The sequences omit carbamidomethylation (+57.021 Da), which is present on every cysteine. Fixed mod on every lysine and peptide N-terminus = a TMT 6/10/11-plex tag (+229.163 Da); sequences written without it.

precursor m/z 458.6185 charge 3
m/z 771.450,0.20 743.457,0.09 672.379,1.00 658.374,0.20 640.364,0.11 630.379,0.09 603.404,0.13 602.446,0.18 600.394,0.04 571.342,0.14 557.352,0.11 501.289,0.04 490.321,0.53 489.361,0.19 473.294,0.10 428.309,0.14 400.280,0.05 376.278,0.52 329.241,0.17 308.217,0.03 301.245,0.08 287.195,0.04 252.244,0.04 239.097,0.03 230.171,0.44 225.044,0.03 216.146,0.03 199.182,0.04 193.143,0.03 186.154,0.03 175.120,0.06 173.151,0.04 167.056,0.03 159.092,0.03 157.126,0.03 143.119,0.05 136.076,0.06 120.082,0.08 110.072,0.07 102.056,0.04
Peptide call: VVEDVLNK (almost certain)
Modified residues: only the fixed ones
Molecular formula: C56[13C]8H110N12[15N]2O18
Theoretical neutral mass: 1372.8332 Da
Precursor error: +0.4 ppm
Matched intensity: 66%
Bond coverage: 7 of 7
Source protein: ABC-type transporter, periplasmic component (H16_A0935, Q0KD40)
Protein positions: 286-293
Order taken from the database: none
Fragment ions: 672.379: b4 | 490.321: y2 | 376.278: y1 | 230.171: intact tag | 771.450: b5 | 329.241: b1 | 428.309: b2 | 603.404: y3 | 557.352: b3 | 473.294: y2-NH3 | 743.457: a5 | 301.245: a1 | 102.056: imm(E)

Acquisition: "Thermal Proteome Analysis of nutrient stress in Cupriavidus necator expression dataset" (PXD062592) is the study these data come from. Organism(s): Cupriavidus necator H16. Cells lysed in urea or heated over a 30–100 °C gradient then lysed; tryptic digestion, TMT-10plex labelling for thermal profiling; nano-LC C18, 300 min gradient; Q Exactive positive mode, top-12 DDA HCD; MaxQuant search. Experimental condition: strain: H16; material: cells. Cleavage enzyme: trypsin. Mass spectrometer: Q Exactive. Peaks come from MaxQuant's processed lists, in which most multiply charged fragments are given as 1+.